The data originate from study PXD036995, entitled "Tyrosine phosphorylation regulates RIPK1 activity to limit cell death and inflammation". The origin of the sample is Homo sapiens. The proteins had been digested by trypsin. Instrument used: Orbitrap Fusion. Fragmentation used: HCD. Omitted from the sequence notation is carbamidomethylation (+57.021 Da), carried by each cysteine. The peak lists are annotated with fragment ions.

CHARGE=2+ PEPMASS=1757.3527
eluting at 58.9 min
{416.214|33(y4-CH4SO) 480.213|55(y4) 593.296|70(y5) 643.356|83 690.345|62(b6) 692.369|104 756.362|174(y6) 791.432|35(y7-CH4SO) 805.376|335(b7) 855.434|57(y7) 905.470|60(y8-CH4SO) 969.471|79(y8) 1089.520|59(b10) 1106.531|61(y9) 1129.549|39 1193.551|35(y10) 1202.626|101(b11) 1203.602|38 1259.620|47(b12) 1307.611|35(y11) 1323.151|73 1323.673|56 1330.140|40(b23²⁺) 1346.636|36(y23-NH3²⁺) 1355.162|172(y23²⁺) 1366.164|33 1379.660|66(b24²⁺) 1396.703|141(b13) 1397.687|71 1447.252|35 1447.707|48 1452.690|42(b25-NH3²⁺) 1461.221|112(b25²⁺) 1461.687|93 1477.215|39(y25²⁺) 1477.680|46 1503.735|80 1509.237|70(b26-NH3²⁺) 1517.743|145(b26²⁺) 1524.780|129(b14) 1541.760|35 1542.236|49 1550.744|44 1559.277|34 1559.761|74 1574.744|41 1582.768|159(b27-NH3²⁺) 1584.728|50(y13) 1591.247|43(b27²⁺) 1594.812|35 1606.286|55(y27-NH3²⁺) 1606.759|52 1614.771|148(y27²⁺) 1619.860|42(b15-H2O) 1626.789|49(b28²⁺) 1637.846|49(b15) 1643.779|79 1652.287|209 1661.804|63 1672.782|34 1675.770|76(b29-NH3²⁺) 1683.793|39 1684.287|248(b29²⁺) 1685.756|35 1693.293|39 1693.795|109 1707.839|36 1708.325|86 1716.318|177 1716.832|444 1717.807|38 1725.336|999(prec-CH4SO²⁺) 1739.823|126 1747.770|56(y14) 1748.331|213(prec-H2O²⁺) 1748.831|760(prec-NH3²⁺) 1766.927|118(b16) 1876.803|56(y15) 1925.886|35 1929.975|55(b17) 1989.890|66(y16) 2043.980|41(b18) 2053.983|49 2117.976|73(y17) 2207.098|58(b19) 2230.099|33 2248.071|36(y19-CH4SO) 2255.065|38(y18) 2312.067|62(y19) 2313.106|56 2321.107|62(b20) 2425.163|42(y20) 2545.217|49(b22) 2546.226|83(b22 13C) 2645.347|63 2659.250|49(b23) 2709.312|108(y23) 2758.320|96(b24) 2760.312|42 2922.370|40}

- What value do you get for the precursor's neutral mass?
  Result 3512.691 Da; calc: (m/z − 1.00728) × 2.

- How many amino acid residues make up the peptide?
  Number of residues: 30.

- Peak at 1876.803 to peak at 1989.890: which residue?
  The residue matching the gap of 113.087 is leucine or isoleucine (L/I), residue mass 113.084.

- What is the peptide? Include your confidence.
  GIDFKEDGNILGHKLEYNYNSHNVYIM(+15.99)ADK
ID confidence: 0.99

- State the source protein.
  Green fluorescent protein (GFP, P42212, Aequorea victoria), residues 127 to 156.

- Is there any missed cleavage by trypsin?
  Cleavage did not occur after K5 and K14; the total is 2.

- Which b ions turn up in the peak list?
  b6, b7, b10, b11, b12, b13, b14, b15, b16, b17, b18, b19, b20, b22, b23, b24, b25, b26, b27, b28 and b29.